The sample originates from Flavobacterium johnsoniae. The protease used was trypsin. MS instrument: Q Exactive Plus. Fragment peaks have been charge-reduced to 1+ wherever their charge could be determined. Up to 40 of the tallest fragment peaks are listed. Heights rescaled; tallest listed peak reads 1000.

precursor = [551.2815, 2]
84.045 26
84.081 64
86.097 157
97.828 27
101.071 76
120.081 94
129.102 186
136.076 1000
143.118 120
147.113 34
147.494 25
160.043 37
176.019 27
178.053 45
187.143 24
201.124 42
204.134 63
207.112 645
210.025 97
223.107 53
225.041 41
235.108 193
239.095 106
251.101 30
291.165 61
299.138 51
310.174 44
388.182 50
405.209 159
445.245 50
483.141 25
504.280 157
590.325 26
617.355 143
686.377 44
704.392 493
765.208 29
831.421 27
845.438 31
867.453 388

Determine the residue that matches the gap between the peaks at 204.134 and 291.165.
Gap of 87.031 observed, consistent with residue mass 87.032 for serine (S).

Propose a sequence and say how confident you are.
AYYSLVNSGK (confidence 99%)

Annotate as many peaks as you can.
147.11 y1; 204.13 y2; 291.17 y3; 405.21 y4; 504.28 y5; 617.36 y6; 704.39 y7; 867.45 y8; 235.11 b2; 129.10 y1-H2O; 388.18 y4-NH3; 686.38 y7-H2O; 207.11 a2; 201.12 SL internal; 223.11 YS-CO internal; 251.10 YS internal; 84.08 immonium K-NH3; 86.10 immonium L/I; 136.08 immonium Y